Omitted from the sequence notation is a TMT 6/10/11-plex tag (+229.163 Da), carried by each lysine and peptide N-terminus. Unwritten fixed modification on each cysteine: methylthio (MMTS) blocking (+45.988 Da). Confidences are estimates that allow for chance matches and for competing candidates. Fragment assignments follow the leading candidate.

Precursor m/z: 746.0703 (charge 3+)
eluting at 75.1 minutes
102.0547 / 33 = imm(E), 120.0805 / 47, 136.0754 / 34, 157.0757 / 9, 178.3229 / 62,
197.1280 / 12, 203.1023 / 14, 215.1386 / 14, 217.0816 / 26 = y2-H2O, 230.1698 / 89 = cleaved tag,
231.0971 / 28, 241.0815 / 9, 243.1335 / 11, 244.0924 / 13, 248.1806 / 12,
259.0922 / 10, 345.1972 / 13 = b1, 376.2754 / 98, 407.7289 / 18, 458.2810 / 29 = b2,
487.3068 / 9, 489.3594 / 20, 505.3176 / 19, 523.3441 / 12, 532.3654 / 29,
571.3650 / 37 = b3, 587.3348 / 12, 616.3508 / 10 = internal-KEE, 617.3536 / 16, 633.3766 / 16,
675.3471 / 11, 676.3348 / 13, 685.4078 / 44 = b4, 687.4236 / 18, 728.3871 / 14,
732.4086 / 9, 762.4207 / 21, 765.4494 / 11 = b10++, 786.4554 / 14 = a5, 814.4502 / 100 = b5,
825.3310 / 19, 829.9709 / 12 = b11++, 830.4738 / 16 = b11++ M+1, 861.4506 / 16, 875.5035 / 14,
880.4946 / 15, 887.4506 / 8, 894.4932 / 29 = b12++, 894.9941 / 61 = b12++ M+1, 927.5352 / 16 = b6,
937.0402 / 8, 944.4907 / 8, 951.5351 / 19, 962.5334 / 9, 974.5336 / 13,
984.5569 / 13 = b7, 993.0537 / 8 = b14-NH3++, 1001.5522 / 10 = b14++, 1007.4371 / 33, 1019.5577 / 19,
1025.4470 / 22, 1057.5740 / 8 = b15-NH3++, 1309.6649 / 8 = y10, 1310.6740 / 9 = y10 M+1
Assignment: DLLNELGSTKEELTES
Est. probability: 0.99
PTMs: only the fixed ones
Chemical formula: C90[13C]8H164N20[15N]2O36
Error: +0.1 ppm
Intensity explained: 42%
Bond coverage: 11 of 15
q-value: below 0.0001
From protein: WD repeat-containing protein 11 (Wdr11, Q8K1X1)
Protein positions: 1208-1223
Taxon: Mus musculus

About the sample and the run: Sample: Mus musculus. Recorded for this sample: strain: C57BL/6J; material: quadriceps muscle; extract: TiO2 phosphopeptide enrichment (acetyl-lysine flow-through); sex: female; mixed groups: young, aged, aged + Corylin, pooled reference. The proteins underwent trypsin digestion. Instrument: Orbitrap Fusion Lumos.